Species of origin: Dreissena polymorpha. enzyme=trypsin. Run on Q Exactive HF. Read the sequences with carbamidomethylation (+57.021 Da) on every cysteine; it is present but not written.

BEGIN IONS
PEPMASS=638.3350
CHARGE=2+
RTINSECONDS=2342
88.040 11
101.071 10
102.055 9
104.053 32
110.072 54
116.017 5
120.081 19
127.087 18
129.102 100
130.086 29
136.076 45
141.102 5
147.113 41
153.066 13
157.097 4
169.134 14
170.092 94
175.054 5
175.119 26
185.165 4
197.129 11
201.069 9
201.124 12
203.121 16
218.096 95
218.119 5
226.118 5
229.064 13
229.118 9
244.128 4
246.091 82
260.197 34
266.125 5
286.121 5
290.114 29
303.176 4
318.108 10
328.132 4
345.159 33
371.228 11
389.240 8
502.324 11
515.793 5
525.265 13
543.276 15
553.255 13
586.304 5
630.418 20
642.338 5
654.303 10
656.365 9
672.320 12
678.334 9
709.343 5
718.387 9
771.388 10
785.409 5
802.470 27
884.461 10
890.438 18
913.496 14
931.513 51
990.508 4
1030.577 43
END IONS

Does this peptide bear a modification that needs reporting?
Negative.

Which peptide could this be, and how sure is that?
1) NMVEGDKLELK 99%

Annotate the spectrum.
88.040 = immonium D; 102.055 = immonium E; 104.053 = immonium M; 129.102 = y1-H2O; 130.086 = y1-NH3; 147.113 = y1; 201.124 = int. VE-CO; 218.096 = a2; 229.064 = b2-NH3; 229.118 = int. VE; 244.128 = int. DK; 246.091 = b2; 260.197 = y2; 328.132 = b3-NH3; 345.159 = b3; 371.228 = y3-H2O; 389.240 = y3; 502.324 = y4; 515.793 = y9++; 630.418 = y5; 802.470 = y7; 913.496 = y8-H2O; 931.513 = y8; 1030.577 = y9